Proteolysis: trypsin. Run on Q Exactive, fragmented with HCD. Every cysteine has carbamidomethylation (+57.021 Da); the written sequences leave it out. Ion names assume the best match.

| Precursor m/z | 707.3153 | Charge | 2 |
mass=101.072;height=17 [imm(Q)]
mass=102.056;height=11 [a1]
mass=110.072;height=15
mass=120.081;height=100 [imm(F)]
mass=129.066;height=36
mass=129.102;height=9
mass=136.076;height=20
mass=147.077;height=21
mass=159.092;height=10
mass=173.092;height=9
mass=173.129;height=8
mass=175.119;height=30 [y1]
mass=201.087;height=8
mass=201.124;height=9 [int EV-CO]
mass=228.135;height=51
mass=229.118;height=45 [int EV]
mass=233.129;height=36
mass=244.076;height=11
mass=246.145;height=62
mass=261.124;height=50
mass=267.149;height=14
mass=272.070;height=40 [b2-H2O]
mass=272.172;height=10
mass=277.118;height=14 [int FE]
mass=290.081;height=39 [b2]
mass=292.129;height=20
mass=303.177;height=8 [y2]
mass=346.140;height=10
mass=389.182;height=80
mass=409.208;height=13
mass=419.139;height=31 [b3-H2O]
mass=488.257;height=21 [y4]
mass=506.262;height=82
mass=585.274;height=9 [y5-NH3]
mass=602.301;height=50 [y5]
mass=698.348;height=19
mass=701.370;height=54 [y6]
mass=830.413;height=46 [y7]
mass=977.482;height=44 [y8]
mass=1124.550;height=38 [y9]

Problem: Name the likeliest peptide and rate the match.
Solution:
1. ECFFEVNGQQR, almost certain

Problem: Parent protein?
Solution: Pyruvate carboxylase (A0A1I8GUR2), residues 1085 to 1095 (not unique: other genes encoding it, 4).

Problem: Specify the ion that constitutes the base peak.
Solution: m/z 120.081 is assigned as imm(F), that is, the immonium ion of phenylalanine.